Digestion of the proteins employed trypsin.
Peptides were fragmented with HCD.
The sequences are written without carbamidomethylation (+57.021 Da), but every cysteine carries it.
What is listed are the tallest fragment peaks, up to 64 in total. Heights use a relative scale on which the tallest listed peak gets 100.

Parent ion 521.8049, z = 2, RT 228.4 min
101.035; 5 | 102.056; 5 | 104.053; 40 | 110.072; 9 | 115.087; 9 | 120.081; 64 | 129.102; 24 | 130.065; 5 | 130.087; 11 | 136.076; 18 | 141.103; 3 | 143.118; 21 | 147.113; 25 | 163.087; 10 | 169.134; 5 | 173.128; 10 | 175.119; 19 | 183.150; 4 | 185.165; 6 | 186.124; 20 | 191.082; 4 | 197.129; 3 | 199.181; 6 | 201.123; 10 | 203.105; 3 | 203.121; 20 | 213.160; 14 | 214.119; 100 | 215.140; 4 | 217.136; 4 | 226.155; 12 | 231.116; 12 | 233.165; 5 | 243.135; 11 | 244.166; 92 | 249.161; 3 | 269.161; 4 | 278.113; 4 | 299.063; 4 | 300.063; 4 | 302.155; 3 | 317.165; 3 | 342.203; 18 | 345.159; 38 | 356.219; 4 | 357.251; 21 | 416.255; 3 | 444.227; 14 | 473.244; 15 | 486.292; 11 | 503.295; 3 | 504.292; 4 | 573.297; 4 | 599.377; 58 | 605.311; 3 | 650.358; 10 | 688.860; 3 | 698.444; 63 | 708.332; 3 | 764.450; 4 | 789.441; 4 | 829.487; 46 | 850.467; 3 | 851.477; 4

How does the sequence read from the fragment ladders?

The precursor, m/z 521.8049 with charge state 2+, has neutral mass 1041.595 Da.

y ions read from the C-terminal end; the starting point is water plus a proton (19.018):
y1 147.113: +128.095 = K
y2 244.166: +97.053 = P
y3 357.251: +113.085 = L/I
y4 486.292: +129.041 = E
y5 599.377: +113.085 = L/I
y6 698.444: +99.067 = V
y7 829.487: +131.043 = M
Mass difference, last y ion to MH+: 213.12 = possibly G + R, or N + V

Reading the b ions from the N-terminus, with a proton (1.007) as the start:
b1 101.035: +100.028 = G with the terminal +43.01
b2 214.119: +113.084 = L/I
b3 345.159: +131.040 = M
b4 444.227: +99.068 = V

This spectrum was matched to [Carbamyl]-GLMVLELPK, which has a computed mass of 1041.589 Da. Note that the steps do not separate L from I.

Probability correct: 99%
Fragment ions:
147.113  y1 +K
244.166  y2 +P
357.251  y3 +L
486.292  y4 +E
599.377  y5 +L
698.444  y6 +V
829.487  y7 +M
101.035  b1 +[Carbamyl]-G
214.119  b2 +L
345.159  b3 +M
444.227  b4 +V
129.102  y1-H2O
130.087  y1-NH3
226.155  y2-H2O
186.124  a2
317.165  a3
185.165  int(VL-CO)
203.121  int(MV-CO)
213.160  int(VL)
215.140  int(LE-CO)
231.116  int(MV)
243.135  int(LE)
342.203  int(VLE)
356.219  int(LEL)
473.244  int(MVLE)
102.056  imm E
104.053  imm M